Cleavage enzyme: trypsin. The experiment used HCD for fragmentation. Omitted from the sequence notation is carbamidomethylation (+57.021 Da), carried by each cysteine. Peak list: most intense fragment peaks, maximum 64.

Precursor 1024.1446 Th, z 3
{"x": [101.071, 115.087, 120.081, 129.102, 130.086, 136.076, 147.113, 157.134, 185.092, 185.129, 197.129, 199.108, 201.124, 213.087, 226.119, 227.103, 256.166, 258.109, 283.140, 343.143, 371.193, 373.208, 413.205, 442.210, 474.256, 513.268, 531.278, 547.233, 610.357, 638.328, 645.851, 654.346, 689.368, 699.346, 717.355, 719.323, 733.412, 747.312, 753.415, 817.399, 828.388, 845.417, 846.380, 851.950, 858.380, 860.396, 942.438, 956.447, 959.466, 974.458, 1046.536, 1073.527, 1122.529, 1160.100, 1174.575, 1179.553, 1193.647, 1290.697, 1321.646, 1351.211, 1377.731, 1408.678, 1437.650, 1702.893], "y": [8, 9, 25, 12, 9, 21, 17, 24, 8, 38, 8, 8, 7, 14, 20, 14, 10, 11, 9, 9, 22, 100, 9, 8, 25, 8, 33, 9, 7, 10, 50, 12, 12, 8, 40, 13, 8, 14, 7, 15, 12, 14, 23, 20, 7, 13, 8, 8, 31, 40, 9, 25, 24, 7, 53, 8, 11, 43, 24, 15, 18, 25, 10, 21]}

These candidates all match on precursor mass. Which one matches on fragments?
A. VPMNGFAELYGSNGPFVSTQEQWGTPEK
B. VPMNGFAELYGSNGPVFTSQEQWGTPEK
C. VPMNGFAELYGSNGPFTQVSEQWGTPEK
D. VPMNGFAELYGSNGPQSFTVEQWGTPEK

Choose D, VPMNGFAELYGSNGPQSFTVEQWGTPEK. Matched ions (b and y): 15 for A, 16 for B, 15 for C and 19 for D.

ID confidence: 99%
Ion assignments:
- 147.113: y1
- 373.208: y3
- 474.256: y4
- 531.278: y5
- 717.355: y6
- 845.417: y7
- 974.458: y8
- 1073.527: y9
- 1174.575: y10
- 1321.646: y11
- 1408.678: y12
- 817.399: y14++
- 197.129: b2
- 442.210: b4
- 846.380: b8
- 959.466: b9
- 1122.529: b10
- 1179.553: b11
- 1437.650: b14
- 129.102: y1-H2O
- 130.086: y1-NH3
- 513.268: y5-H2O
- 699.346: y6-H2O
- 828.388: y7-NH3
- 956.447: y8-H2O
- 942.438: b9-NH3
- 199.108: int. TP
- 201.124: int. TV
- 226.119: int. PQ
- 227.103: int. PE
- 258.109: int. EQ
- 283.140: int. GPQ
- 343.143: int. PMN
- 547.233: int. PMNGF
- 101.071: Q immonium
- 120.081: F immonium
- 136.076: Y immonium